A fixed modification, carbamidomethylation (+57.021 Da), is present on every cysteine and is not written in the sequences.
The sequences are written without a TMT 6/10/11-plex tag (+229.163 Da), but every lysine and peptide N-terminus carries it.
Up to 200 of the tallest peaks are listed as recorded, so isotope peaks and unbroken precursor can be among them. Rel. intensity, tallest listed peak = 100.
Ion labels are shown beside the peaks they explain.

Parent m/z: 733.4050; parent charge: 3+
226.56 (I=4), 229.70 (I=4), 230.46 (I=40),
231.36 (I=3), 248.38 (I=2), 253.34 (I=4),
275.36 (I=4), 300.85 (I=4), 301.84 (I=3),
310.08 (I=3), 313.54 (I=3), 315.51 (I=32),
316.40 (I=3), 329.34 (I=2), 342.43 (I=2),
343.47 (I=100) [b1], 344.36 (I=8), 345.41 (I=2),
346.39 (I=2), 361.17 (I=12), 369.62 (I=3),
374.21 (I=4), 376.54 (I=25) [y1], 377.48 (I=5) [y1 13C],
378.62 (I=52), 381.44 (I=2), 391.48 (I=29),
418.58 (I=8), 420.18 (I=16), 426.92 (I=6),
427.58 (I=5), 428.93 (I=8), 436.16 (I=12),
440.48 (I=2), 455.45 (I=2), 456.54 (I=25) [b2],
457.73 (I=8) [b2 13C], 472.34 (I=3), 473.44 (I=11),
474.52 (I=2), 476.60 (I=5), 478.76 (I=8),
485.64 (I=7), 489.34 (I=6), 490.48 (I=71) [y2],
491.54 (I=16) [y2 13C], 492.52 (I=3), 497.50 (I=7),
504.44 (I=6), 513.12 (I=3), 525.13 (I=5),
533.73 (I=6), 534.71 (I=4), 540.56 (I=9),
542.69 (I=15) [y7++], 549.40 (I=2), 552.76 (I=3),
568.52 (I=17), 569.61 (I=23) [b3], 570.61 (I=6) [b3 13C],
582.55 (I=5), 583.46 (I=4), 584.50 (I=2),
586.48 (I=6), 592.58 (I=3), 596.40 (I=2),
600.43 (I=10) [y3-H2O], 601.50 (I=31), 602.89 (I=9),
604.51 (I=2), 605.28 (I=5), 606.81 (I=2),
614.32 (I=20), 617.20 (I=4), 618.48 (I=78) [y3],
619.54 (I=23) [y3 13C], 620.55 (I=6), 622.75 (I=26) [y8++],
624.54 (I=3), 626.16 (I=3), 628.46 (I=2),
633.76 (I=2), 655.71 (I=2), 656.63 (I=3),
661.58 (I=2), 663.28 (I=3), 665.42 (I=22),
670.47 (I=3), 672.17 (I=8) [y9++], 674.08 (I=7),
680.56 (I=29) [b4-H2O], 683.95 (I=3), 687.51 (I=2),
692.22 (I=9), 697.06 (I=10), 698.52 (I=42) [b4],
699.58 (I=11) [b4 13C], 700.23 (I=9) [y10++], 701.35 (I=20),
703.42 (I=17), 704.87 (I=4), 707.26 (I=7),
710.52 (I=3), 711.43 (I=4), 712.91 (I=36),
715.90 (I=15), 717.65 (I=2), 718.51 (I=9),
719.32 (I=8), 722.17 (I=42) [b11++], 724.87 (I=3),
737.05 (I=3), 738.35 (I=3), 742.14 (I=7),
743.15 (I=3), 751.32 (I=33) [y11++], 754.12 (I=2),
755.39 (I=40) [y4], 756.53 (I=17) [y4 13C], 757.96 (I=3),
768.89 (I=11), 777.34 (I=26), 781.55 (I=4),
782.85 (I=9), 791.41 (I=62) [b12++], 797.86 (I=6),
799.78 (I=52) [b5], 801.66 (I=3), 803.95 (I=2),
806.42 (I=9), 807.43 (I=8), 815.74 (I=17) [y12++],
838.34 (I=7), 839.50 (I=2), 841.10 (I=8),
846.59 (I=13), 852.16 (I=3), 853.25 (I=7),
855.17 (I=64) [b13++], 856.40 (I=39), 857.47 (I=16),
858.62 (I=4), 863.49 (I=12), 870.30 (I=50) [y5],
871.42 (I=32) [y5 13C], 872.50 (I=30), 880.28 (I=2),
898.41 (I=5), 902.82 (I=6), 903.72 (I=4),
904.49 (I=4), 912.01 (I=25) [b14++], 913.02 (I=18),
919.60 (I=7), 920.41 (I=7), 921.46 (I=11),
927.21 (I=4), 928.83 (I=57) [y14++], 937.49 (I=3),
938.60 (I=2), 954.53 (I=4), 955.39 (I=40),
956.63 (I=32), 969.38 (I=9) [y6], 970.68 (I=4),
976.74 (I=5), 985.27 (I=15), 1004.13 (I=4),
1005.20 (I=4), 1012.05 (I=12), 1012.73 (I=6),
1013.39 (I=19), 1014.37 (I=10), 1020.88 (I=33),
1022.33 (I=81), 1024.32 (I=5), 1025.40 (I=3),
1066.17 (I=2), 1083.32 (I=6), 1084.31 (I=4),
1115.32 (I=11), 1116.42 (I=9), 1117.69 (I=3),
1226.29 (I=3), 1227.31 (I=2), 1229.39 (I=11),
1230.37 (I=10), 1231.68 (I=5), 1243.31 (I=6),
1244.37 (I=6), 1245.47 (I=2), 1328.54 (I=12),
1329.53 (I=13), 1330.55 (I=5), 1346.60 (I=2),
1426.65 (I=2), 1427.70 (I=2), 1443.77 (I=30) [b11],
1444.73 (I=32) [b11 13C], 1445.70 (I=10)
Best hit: LLLETGVCNVDHQNK
Confidence: very strong
Modifications: only the fixed ones
Calculated mass: 2197.1931 Da
Error: +0.0 ppm
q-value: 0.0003
Protein match: KN motif and ankyrin repeat domain-containing protein 4 (KANK4, Q5T7N3)
Position in protein: 842-856
Order not shown by the fragments: none

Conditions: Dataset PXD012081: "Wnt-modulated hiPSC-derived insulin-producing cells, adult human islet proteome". The specimen is from Homo sapiens. Sample details: run type: fraction series; material: hiPSC-derived pancreatic endocrine cells and adult pancreatic islets (mixed in TMT pool); extract: basic pH reversed-phase peptide fraction. Digest: trypsin. The peptide ions were fragmented by CID; the mass spectrometer was Orbitrap Fusion. MS2 resolution: low (0.5 m/z tolerance).